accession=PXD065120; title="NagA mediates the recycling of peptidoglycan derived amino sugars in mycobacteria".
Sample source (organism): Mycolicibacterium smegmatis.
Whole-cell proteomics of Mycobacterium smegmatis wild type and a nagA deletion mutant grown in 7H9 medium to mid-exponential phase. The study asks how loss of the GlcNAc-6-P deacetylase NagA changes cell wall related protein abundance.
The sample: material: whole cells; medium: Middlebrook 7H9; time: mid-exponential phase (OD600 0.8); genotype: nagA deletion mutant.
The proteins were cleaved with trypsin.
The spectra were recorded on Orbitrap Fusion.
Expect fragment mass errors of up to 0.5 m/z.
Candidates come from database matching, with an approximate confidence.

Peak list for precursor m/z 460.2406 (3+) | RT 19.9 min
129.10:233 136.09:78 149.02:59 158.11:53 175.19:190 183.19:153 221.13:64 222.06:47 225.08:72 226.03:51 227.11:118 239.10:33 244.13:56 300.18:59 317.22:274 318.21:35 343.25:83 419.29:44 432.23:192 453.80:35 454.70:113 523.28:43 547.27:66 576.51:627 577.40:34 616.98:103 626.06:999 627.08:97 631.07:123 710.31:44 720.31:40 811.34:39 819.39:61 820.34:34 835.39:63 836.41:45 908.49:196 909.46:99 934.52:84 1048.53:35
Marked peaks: 136.09 (Y immonium), 175.19 (y1), 300.18 (y3-NH3), 317.22 (y3), 432.23 (y4), 454.70 (y8 2+), 547.27 (y5), 576.51 (y10 2+), 616.98 (y11-H2O 2+), 626.06 (y11 2+), 710.31 (y6), 811.34 (y7), 908.49 (y8), 909.46 (y8 13C)
Interpretation: KVSRPTYDDAAR, 0.99
Molecular formula: C58H95N19O20
Theoretical neutral mass: 1377.7001 Da
Mass error: -0.1 ppm
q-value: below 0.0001
Measured neutral mass: 1377.700 Da